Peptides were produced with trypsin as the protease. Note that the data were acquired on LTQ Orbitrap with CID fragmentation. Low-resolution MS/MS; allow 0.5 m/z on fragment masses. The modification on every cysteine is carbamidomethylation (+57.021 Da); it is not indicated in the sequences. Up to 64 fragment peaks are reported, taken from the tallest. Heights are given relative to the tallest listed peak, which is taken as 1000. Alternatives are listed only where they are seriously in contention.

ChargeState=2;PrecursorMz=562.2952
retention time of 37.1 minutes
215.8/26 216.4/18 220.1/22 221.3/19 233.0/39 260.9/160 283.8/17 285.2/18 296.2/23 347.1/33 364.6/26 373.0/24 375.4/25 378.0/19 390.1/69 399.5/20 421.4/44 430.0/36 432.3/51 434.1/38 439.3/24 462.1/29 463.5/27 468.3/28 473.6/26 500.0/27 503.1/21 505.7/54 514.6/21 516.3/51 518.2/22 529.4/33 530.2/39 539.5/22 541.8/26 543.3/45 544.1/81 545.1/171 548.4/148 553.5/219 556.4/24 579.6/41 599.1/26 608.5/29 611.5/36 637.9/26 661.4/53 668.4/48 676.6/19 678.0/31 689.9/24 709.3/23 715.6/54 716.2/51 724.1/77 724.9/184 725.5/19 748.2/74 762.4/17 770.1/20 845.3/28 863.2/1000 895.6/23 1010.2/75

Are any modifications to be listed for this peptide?
No reportable modification.

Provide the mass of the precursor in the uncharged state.
That works out to 1122.576 Da: (m/z − 1.00728) × 2.

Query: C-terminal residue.
That is lysine (K).

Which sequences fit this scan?
1. IFDSLNWTK [99%]

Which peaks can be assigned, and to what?
y3 +WTK = 434.1; y4 +N = 548.4; y5 +L = 661.4; y6 +S = 748.2; y7 +D = 863.2; y8 +F = 1010.2; b2 +IF = 260.9; y7-H2O = 845.3; a2 = 233.0

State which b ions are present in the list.
b2.

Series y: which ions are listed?
y3, y4, y5, y6, y7 and y8.